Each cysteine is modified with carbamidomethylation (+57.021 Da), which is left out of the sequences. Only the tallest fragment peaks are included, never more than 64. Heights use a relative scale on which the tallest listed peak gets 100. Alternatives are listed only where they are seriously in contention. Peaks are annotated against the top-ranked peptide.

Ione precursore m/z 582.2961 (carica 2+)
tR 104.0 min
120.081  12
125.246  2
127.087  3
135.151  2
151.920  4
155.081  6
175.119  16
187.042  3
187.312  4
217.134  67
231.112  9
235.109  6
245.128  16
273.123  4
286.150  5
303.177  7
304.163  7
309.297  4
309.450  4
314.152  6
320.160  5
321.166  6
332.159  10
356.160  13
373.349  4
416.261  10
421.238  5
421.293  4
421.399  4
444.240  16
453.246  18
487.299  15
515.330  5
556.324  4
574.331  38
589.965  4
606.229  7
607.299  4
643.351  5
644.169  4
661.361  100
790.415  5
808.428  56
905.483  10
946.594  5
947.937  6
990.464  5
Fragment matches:
  120.081 immonium F
  175.119 y(1)
  217.134 int FP-CO
  231.112 a(2)
  235.109 int FS
  245.128 int FP
  286.150 y(2)-NH3
  303.177 y(2)
  314.152 int PFS-H2O
  332.159 int PFS
  356.160 b(3)
  416.261 y(3)
  444.240 y(8)-H2O++
  453.246 y(8)++
  487.299 y(4)
  556.324 y(5)-H2O
  574.331 y(5)
  643.351 y(6)-H2O
  661.361 y(6)
  790.415 y(7)-H2O
  808.428 y(7)
  905.483 y(8)
Suggested sequence: (-17.03)-QFPFSSALQR (confidence 99%)
PTMs: cyclisation to pyroglutamate on the N-terminus | Elemental formula: C54H78N14O15 | Intensity explained: 80% | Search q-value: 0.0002 | Residues the ladder does not order: Q1-F2

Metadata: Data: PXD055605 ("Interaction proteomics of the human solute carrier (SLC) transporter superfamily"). The specimen is from Homo sapiens. Experimental condition: strain: HEK 293 Jump In T-REx; material: cells; genotype: overexpression of strep-HA-tagged SLC15A3; treatment: doxycycline induction; dose: 1 µg/mL doxycycline; time: 24 h induction; medium: high-glucose DMEM with 10% FBS; extract: StrepTactin affinity purification. Proteins were proteolysed with trypsin. Tandem mass spectra were obtained on Q Exactive by means of HCD fragmentation.